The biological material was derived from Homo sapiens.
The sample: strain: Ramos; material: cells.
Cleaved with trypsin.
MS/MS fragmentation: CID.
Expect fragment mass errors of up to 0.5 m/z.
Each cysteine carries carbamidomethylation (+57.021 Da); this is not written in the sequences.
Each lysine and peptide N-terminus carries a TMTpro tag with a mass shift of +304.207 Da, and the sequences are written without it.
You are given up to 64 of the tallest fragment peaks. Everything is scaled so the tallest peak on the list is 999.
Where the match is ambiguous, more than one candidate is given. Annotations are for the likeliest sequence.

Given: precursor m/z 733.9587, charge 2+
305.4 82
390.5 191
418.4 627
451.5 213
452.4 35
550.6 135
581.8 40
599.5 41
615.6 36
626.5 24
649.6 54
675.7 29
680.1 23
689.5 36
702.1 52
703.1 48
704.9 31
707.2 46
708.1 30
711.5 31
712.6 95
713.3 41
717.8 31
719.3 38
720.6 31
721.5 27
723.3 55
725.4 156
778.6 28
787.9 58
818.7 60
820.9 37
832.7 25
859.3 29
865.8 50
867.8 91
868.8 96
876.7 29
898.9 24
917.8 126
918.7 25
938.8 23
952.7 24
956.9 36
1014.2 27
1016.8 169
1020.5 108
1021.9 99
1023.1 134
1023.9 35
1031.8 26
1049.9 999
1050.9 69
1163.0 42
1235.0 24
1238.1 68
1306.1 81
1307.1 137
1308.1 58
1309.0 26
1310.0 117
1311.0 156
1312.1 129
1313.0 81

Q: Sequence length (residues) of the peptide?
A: Residues: 8.

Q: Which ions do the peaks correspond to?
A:
451.5  y1 +K
550.6  y2 +V
649.6  y3 +V
778.6  y4 +E
865.8  y5 +S
952.7  y6 +S
1049.9  y7 +P
418.4  b1 +L
689.5  b4 +PSS
818.7  b5 +E
917.8  b6 +V
1016.8  b7 +V
1031.8  y7-H2O
390.5  a1
725.4  precursor-H2O 2+
452.4  y1 iso1
918.7  b6 iso1
1050.9  y7 iso1

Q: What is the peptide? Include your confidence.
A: LPSSEVVK (almost certain)

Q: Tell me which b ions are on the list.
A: b1, b4, b5, b6 and b7.

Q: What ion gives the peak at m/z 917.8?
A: What appears at m/z 917.8 is b6, namely the first 6 residues (LPSSEV), charge 1+.

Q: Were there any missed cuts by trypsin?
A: No, none.

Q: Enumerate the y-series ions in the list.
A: y1, y2, y3, y4, y5, y6 and y7.